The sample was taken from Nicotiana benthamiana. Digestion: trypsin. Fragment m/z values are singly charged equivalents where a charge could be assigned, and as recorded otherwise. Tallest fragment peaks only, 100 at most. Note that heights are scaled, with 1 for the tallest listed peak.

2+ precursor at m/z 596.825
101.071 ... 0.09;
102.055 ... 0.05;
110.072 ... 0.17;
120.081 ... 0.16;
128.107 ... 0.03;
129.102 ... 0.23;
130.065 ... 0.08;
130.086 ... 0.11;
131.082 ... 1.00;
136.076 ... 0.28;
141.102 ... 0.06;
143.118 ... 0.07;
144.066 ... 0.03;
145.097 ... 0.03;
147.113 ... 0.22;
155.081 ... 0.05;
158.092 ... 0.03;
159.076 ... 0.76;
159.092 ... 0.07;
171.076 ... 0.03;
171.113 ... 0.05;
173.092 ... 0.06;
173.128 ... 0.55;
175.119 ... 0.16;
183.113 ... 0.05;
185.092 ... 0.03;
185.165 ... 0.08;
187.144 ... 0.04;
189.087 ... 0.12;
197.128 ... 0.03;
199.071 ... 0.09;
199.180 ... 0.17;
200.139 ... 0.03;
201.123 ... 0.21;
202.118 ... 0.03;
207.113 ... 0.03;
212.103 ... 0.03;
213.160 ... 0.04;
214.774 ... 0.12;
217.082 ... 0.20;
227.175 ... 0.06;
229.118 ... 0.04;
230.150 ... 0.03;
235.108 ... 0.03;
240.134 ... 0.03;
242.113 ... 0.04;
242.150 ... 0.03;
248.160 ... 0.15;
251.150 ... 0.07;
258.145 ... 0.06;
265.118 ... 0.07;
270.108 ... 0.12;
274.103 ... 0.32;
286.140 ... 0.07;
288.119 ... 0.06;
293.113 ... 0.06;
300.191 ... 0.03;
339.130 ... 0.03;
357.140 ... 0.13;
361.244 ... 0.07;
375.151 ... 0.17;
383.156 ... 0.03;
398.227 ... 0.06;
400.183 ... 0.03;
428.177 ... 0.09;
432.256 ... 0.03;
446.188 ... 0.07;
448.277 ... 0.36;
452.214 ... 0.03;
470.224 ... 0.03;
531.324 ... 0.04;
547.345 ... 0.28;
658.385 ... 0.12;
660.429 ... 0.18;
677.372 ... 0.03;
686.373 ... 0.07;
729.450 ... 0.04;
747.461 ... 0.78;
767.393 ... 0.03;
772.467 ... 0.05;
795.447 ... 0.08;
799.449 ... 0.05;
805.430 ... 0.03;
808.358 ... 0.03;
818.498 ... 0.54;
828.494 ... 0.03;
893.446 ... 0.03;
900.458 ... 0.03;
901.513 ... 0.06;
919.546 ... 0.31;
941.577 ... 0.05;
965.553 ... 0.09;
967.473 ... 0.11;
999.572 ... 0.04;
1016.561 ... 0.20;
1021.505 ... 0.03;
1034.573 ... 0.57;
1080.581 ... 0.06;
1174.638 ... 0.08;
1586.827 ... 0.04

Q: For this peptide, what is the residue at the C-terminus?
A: It is lysine (K).

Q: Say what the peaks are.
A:
147.11 → y(1)
248.16 → y(2)
361.24 → y(3)
448.28 → y(4)
547.35 → y(5)
660.43 → y(6)
747.46 → y(7)
818.50 → y(8)
919.55 → y(9)
1034.57 → y(10)
159.08 → b(2)
274.10 → b(3)
375.15 → b(4)
446.19 → b(5)
129.10 → y(1)-H2O
130.09 → y(1)-NH3
230.15 → y(2)-H2O
729.45 → y(7)-H2O
1016.56 → y(10)-H2O
357.14 → b(4)-H2O
428.18 → b(5)-H2O
131.08 → a(2)
145.10 → internal TA-CO
155.08 → internal TA-H2O
173.09 → internal TA
173.13 → internal SL-CO
183.11 → internal SL-H2O
185.17 → internal LV-CO
189.09 → internal DT-CO
199.07 → internal DT-H2O
201.12 → internal SL
213.16 → internal LV
217.08 → internal DT
270.11 → internal ADT-H2O
288.12 → internal ADT
300.19 → internal SLV

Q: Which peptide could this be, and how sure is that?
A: SADTASLVSLTK
Estimated confidence: very strong, 99%

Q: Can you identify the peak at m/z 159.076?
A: The signal at m/z 159.076 corresponds to b(2), namely the first 2 residues (SA), charge 1+.

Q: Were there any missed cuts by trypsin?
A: No.

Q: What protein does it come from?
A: YTH domain-containing family protein (LOC104224524, A0A1U7W385, Nicotiana sylvestris), residues 544 to 555.

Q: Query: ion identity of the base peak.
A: m/z 131.082 is labelled a(2), which refers to the first 2 residues (SA), charge 1+, minus CO.